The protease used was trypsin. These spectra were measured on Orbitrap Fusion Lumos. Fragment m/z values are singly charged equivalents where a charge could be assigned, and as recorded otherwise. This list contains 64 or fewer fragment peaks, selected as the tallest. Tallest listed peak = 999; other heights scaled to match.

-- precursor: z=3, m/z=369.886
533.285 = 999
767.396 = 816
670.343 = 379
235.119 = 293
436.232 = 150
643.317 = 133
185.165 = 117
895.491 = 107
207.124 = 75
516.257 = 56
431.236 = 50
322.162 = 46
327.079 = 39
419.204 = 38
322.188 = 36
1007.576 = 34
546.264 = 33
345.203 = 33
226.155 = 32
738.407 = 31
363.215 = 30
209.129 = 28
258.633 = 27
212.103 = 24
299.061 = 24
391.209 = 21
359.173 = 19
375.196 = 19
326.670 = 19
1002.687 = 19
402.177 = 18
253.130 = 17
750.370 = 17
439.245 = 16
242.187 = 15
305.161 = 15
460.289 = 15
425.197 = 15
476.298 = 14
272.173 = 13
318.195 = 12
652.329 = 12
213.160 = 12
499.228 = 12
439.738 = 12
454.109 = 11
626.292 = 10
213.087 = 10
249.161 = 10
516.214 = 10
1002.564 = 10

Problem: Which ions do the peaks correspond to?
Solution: 322.19 = y2 | 436.23 = y3 | 533.29 = y4 | 670.34 = y5 | 767.40 = y6 | 895.49 = y7 | 213.16 = b2 | 305.16 = y2-NH3 | 419.20 = y3-NH3 | 516.26 = y4-NH3 | 258.63 = y4-NH3^2 | 750.37 = y6-NH3 | 439.74 = y7-NH3^2 | 185.17 = a2 | 207.12 = int(PH-CO) | 212.10 = int(PN) | 226.16 = int(KP) | 235.12 = int(PH) | 242.19 = int(LK) | 359.17 = int(PNF) | 363.22 = int(KPH) | 476.30 = int(LKPH)

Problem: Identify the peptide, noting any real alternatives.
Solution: VLKPHPNFR
Confidence: near certain

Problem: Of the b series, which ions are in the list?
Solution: b2.

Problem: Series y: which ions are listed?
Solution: y2, y3, y4, y5, y6 and y7.

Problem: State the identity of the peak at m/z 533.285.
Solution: The peak at m/z 533.285 comes from y4, that is, the last 4 residues (PNFR), charge 1+.